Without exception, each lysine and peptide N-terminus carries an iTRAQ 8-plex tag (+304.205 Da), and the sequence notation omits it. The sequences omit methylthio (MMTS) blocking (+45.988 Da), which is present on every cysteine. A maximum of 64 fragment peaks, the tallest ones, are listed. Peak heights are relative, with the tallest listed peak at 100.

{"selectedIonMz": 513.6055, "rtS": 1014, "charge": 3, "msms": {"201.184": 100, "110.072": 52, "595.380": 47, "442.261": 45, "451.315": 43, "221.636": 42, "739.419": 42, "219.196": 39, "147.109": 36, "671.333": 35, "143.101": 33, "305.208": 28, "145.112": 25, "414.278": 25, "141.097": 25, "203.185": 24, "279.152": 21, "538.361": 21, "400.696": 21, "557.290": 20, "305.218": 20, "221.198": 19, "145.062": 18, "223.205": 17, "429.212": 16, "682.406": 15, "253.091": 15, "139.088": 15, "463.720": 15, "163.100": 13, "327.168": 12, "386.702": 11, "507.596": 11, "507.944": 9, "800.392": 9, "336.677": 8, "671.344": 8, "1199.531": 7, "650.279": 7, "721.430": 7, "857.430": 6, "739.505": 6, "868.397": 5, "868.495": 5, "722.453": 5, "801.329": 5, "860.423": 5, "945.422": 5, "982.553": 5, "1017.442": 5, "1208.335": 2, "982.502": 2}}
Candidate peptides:
#1 HDNEGSGSK, 99%
Mods: only the fixed ones
Formula: C49[13C]14H103N19[15N]2O23
Monoisotopic mass: 1537.7946 Da
Share of listed intensity explained: 43%
Bond coverage: 8 of 8
Precursor neutral mass: 1537.795 Da
Stretches of unproven order: none
Explained peaks: imm. H (110.07), int. GS (145.06), b1^2 (221.64), b2^2 (279.15), b3-H2O^2 (327.17), b4^2 (400.70), a1 (414.28), b5^2 (429.21), y1 (451.32), b6-H2O^2 (463.72), precursor-H2O^3 (507.60), y2 (538.36), b2 (557.29), y3 (595.38), b3 (671.34), y4 (682.41), y5 (739.42), b4 (800.39), y7 (982.50)

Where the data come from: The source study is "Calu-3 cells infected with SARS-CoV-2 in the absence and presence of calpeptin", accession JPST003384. organism=Homo sapiens. The proteins were cleaved with trypsin. Instrument = TripleTOF 5600.